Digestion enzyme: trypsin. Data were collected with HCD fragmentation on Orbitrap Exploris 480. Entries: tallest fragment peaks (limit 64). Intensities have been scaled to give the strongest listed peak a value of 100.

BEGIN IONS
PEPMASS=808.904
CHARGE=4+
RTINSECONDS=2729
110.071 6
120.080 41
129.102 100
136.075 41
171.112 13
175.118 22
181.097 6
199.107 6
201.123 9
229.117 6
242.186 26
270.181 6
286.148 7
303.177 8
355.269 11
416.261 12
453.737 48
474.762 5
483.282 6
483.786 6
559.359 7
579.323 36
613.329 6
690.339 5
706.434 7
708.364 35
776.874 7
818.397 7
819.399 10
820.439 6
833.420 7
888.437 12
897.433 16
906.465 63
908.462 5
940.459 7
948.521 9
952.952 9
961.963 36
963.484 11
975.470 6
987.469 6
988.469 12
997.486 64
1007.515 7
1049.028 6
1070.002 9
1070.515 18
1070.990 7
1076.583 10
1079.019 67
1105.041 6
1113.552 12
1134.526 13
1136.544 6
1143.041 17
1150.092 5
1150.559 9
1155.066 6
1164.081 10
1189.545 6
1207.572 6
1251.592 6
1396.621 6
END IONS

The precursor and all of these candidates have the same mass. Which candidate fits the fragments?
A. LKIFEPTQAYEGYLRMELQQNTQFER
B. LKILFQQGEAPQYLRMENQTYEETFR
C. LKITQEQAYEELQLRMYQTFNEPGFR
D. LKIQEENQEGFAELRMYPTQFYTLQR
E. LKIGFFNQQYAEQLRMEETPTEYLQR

It is E, LKIGFFNQQYAEQLRMEETPTEYLQR.

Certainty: very high, 99%
Assigned peaks: [(120.080, "imm(F)"), (136.075, "imm(Y)"), (171.112, "int IG"), (175.118, "y1"), (181.097, "int TP-H2O"), (199.107, "int TP"), (242.186, "b2"), (286.148, "y2-NH3"), (303.177, "y2"), (355.269, "b3"), (416.261, "y3"), (453.737, "y7++"), (474.762, "b8++"), (559.359, "b5"), (579.323, "y4"), (706.434, "b6"), (708.364, "y5"), (776.874, "y12++"), (833.420, "y13++"), (888.437, "y14-H2O++"), (897.433, "y14++"), (906.465, "y7"), (948.521, "b8"), (952.952, "y15-H2O++"), (961.963, "y15++"), (988.469, "y16-H2O++"), (997.486, "y16++"), (1007.515, "y8"), (1049.028, "b17++"), (1070.002, "y17-H2O++"), (1070.515, "y17-NH3++"), (1076.583, "b9"), (1079.019, "y17++"), (1105.041, "b18-NH3++"), (1113.552, "b18++"), (1134.526, "y18-NH3++"), (1136.544, "y9"), (1143.041, "y18++"), (1155.066, "b19-H2O++"), (1164.081, "b19++"), (1396.621, "y11")]